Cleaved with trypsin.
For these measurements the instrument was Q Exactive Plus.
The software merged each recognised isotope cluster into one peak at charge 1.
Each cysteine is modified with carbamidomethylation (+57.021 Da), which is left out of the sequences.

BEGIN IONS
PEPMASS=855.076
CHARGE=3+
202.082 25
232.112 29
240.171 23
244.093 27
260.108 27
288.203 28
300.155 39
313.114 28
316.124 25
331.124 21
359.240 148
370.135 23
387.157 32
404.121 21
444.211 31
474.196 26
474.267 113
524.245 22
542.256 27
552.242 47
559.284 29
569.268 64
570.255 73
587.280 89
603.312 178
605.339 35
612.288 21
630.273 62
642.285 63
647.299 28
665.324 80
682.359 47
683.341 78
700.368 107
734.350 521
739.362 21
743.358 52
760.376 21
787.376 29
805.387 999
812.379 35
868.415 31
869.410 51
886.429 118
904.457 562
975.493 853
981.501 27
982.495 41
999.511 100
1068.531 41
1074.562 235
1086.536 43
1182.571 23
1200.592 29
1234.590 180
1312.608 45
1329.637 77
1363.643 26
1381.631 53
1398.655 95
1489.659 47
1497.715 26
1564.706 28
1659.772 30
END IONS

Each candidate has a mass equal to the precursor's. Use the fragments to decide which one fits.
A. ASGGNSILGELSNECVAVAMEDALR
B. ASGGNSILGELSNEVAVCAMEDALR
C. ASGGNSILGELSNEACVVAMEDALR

Answer: A, ASGGNSILGELSNECVAVAMEDALR. How many b and y ions match? 23 for A, 18 for B and 20 for C.

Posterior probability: 0.99
Ions assigned:
NS internal: 202.082
CV-CO internal: 232.112
NE internal: 244.093
CV internal: 260.108
y2: 288.203
LGE internal: 300.155
SNE-H2O internal: 313.114
SGGN internal: 316.124
SNE internal: 331.124
y3: 359.240
b5-NH3: 370.135
b5: 387.157
NEC internal: 404.121
ELSN internal: 444.211
b6: 474.196
y4: 474.267
a7: 559.284
b7-H2O: 569.268
b7-NH3: 570.255
b7: 587.280
y5: 603.312
b8-H2O: 682.359
b8-NH3: 683.341
b8: 700.368
y6: 734.350
y7-H2O: 787.376
y7: 805.387
b10-H2O: 868.415
b10-NH3: 869.410
b10: 886.429
y8: 904.457
y9: 975.493
b11-H2O: 981.501
b11-NH3: 982.495
b11: 999.511
b12-H2O: 1068.531
y10: 1074.562
b12: 1086.536
b13-H2O: 1182.571
b13: 1200.592
y11: 1234.590
b14-NH3: 1312.608
b14: 1329.637
y12: 1363.643
b15: 1489.659
y14: 1564.706
b17: 1659.772